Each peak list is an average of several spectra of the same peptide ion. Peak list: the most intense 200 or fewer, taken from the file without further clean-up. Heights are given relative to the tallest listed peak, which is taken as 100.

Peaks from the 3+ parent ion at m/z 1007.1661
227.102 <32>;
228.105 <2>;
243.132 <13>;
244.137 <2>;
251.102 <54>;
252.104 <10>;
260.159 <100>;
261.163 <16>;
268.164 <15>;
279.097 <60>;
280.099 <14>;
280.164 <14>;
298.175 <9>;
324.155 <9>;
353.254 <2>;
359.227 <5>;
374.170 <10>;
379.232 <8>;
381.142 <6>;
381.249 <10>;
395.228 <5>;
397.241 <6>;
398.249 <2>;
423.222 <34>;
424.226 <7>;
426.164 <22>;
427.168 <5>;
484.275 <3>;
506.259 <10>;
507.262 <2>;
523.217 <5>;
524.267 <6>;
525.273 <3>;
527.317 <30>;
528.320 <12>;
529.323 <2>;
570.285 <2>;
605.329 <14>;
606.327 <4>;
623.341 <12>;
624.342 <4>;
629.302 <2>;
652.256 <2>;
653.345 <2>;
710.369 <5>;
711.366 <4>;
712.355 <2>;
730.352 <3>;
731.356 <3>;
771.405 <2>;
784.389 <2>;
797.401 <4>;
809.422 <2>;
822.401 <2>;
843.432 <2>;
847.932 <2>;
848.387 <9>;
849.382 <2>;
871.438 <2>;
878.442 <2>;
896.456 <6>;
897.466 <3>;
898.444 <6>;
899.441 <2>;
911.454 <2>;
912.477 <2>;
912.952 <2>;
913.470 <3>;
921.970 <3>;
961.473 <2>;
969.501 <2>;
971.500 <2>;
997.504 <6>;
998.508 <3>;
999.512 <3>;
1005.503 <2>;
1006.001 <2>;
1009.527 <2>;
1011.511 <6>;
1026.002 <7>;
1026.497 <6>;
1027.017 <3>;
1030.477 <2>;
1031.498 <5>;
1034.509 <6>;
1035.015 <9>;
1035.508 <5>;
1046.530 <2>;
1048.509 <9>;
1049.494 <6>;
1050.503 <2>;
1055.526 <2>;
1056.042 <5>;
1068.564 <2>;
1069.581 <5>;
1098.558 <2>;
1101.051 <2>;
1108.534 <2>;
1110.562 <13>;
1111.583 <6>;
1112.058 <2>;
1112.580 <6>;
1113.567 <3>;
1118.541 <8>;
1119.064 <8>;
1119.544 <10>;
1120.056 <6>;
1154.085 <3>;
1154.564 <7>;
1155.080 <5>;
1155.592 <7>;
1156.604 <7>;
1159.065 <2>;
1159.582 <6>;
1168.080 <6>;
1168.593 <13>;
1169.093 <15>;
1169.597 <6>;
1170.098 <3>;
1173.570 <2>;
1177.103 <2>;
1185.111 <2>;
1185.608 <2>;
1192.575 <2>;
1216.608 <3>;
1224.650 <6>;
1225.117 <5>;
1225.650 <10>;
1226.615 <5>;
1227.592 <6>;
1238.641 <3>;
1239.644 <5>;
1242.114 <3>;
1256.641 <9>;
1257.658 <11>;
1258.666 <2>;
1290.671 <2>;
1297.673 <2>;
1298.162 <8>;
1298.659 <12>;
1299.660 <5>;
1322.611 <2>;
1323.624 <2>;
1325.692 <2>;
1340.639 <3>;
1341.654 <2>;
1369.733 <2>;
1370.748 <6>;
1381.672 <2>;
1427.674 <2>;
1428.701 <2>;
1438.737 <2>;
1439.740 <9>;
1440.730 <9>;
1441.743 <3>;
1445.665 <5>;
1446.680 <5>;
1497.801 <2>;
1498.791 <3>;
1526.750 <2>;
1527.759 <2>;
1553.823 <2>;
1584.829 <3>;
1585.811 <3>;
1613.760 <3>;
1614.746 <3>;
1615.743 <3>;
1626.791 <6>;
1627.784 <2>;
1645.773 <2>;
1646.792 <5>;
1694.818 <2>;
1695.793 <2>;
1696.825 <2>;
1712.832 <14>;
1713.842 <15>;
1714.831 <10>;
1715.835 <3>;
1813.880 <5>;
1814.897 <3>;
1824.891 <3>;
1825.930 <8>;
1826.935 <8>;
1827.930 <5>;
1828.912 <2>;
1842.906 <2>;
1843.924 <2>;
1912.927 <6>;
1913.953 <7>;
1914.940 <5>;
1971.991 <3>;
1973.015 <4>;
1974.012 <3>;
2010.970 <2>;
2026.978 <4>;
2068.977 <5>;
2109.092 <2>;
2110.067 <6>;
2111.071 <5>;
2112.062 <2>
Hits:
  DYFPEPVTVSWNSGALTSGVHTFPAVLQ, 90%
Modifications: none
Share of listed intensity explained: 46%
Backbone bonds with an ion: 15 of 27
Ions assigned: y2-NH3 = 243.132, y2-NH3 iso1 = 244.137, a2 = 251.102, a2 iso1 = 252.104, y2 = 260.159, y2 iso1 = 261.163, PAV internal = 268.164, b2 = 279.097, b2 iso1 = 280.099, PVT-H2O internal = 280.164, PVT internal = 298.175, PEP internal = 324.155, y3 = 359.227, FPE internal = 374.170, PAVL internal = 381.249, PVTV internal = 397.241, PVTV internal iso1 = 398.249, PEPV internal = 423.222, PEPV internal iso1 = 424.226, b3 = 426.164, b3 iso1 = 427.168, PVTVS internal = 484.275, b4 = 523.217, PEPVT internal = 524.267, PEPVT internal iso1 = 525.273, y5 = 527.317, y5 iso1 = 528.320, y5 iso2 = 529.323, PEPVTV internal = 623.341, PEPVTV internal iso1 = 624.342, b5 = 652.256, b7 = 848.387, b7 iso1 = 849.382, y8 = 912.477, b9-H2O = 1030.477, b9 = 1048.509, b9 iso1 = 1049.494, b9 iso2 = 1050.503, y10 = 1068.564, y12-H2O = 1238.641, y12-NH3 = 1239.644, y12 = 1256.641, y12 iso1 = 1257.658, y12 iso2 = 1258.666, y25^2 = 1297.673, b25-NH3^2 = 1322.611, y13 = 1369.733, b27-NH3^2 = 1428.701, y15 = 1497.801, y15 iso1 = 1498.791, y16 = 1584.829, y16 iso1 = 1585.811, y19 = 1971.991, y19 iso1 = 1973.015, y19 iso2 = 1974.012

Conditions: Method used for fragmentation: HCD.